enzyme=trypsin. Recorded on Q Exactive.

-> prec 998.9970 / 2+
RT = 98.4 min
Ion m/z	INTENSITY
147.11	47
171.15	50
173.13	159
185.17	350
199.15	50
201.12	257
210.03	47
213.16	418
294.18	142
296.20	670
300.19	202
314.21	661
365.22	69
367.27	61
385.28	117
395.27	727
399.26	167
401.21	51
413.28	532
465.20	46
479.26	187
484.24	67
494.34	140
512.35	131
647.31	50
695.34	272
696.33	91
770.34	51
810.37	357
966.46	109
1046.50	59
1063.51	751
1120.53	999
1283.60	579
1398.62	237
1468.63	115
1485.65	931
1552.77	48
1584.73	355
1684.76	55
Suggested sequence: VITVVSDYGPGVDSENAFK (99%)
Elemental formula: C89H137N21O31 | Precursor mass error: +0.3 ppm | Share of listed intensity explained: 93% | Cleavages seen: 15 of 18 | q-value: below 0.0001 | Precursor neutral mass: 1995.979 Da | Order not fixed by the main ion series: V1-I2, G11-V12, S14-E15
Annotated peaks: 147.11 y1 +K, 294.18 y2 +F, 365.22 y3 +A, 479.26 y4 +N, 695.34 y6 +SE, 810.37 y7 +D, 966.46 y9 +GV, 1063.51 y10 +P, 1120.53 y11 +G, 1283.60 y12 +Y, 1398.62 y13 +D, 1485.65 y14 +S, 1584.73 y15 +V, 213.16 b2 +VI, 314.21 b3 +T, 413.28 b4 +V, 512.35 b5 +V, 1468.63 y14-NH3, 296.20 b3-H2O, 395.27 b4-H2O, 494.34 b5-H2O, 185.17 a2, 385.28 a4, 171.15 int VV-CO, 173.13 int TV-CO, 199.15 int VV, 201.12 int TV, 300.19 int TVV, 401.21 int VVSD